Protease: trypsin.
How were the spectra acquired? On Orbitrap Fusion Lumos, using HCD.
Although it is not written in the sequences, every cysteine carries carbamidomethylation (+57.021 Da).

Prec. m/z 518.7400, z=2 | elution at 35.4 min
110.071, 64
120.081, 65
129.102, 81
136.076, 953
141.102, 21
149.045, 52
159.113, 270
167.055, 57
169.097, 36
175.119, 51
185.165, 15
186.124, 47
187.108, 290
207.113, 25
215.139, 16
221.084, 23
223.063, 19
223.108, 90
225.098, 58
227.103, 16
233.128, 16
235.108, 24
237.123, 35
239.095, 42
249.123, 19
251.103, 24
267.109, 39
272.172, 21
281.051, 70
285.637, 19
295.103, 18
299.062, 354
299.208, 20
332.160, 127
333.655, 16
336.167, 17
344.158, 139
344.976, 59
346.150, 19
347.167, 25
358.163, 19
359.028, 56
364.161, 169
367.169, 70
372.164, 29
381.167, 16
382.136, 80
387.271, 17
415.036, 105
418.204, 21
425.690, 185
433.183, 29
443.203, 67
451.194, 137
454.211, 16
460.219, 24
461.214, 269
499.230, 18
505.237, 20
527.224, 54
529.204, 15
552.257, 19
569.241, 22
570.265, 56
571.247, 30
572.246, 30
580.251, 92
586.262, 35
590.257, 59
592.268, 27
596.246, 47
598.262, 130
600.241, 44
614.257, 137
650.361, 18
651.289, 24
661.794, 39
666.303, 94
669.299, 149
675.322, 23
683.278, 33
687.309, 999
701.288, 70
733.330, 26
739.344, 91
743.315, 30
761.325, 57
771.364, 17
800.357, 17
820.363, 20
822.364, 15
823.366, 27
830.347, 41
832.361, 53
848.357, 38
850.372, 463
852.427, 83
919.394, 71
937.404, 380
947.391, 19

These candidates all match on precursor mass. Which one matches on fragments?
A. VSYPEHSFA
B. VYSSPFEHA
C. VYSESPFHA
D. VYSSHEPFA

Best fit: A
Matched b and y ions stand at 10 for A, 3 for B, 3 for C and 5 for D.

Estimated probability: 0.99
Matched peaks: y(2) (237.123), y(4) (461.214), y(5) (590.257), y(6) (687.309), y(6)^2+ (344.158), y(7) (850.372), y(7)^2+ (425.690), y(8) (937.404), b(2) (187.108), b(7) (800.357), y(4)-H2O (443.203), y(5)-H2O (572.246), y(6)-H2O (669.299), y(7)-H2O (832.361), y(8)-H2O (919.394), b(2)-H2O (169.097), b(3)-H2O (332.160), a(2) (159.113), internal SF-CO (207.113), internal SY-CO (223.108), internal HS (225.098), internal PE (227.103), internal SF (235.108), internal SY (251.103), internal EH (267.109), internal PEH-H2O (346.150), internal PEH (364.161), internal HSF (372.164), internal PEHS (451.194), internal YPEH (527.224), internal PEHSF (598.262), immonium H (110.071), immonium F (120.081), immonium Y (136.076)